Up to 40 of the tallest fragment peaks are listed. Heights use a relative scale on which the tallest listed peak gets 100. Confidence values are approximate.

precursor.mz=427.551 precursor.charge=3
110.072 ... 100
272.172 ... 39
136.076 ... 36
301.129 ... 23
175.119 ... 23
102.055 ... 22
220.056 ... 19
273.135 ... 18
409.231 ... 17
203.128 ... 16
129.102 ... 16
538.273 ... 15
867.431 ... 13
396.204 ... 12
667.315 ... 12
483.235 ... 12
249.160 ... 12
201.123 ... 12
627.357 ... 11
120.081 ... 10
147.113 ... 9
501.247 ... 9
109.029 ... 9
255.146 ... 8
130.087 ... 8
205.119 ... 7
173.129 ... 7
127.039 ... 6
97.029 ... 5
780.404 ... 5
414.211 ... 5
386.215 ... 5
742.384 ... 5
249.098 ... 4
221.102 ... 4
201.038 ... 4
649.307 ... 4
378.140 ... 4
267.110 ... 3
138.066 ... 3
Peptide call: HYLSLEEHPR (confidence 0.99)
PTMs: none | Molecular formula: C57H85N17O17 | Theoretical neutral mass: 1279.6309 Da | Share of listed intensity explained: 75% | Bonds covered: 8 of 9 | Protein: Uncharacterized protein (PF3D7_1349500, A0A5K1K9F8) | Protein positions: 2610-2619
Identified fragments: 175.119 (y1) | 272.172 (y2) | 409.231 (y3) | 205.119 (y3++) | 538.273 (y4) | 667.315 (y5) | 780.404 (y6) | 867.431 (y7) | 301.129 (b2) | 414.211 (b3) | 501.247 (b4) | 255.146 (y2-NH3) | 649.307 (y5-H2O) | 396.204 (b3-H2O) | 483.235 (b4-H2O) | 273.135 (a2) | 386.215 (a3) | 173.129 (int LS-CO) | 201.123 (int LS) | 249.098 (int EH-H2O) | 267.110 (int EH) | 102.055 (E immonium) | 110.072 (H immonium) | 136.076 (Y immonium)

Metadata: Origin (species): Plasmodium falciparum 3D7. Conditions of this sample: treatment: Myc-Trap immunoprecipitation; extract: anti-Myc immunoprecipitate eluate. Digestion: trypsin. Acquisition: HCD on Q Exactive HF.